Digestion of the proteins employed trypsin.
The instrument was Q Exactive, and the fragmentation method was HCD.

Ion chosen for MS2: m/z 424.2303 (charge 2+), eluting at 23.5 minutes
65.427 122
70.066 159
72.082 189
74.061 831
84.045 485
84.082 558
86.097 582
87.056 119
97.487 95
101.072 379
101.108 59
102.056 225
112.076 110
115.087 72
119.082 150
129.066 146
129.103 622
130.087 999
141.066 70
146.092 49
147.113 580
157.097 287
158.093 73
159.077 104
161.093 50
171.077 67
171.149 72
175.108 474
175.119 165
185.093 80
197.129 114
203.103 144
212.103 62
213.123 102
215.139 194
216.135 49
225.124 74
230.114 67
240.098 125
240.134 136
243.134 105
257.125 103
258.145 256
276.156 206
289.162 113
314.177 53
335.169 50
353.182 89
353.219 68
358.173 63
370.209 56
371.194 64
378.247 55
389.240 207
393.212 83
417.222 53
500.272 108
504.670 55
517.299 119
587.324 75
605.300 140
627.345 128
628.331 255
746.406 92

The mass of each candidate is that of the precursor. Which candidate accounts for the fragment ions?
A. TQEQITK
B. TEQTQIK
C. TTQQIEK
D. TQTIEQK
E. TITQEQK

TTQQIEK (C). Looking at matched b and y ions, we get 3 for A, 2 for B, 6 for C, 4 for D and 3 for E.

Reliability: 99%
Fragment ions:
m/z 74.061: a1
m/z 84.045: Imm-E-H2O
m/z 84.082: Imm-K-NH3
m/z 86.097: Imm-L/I
m/z 101.072: Imm-Q
m/z 101.108: Imm-K
m/z 102.056: Imm-E
m/z 129.103: y1-H2O
m/z 130.087: y1-NH3
m/z 147.113: y1
m/z 175.108: a2
m/z 185.093: b2-H2O
m/z 203.103: b2
m/z 212.103: internal TQ-H2O
m/z 215.139: internal IE-CO
m/z 225.124: internal IE-H2O
m/z 230.114: internal TQ
m/z 243.134: internal IE
m/z 257.125: internal QQ
m/z 258.145: y2-H2O
m/z 276.156: y2
m/z 314.177: y5-H2O^2
m/z 353.182: internal QIE-H2O
m/z 358.173: internal TQQ
m/z 370.209: internal QQI
m/z 371.194: internal QIE
m/z 389.240: y3
m/z 500.272: y4-NH3
m/z 517.299: y4
m/z 627.345: y5-H2O
m/z 628.331: y5-NH3
m/z 746.406: y6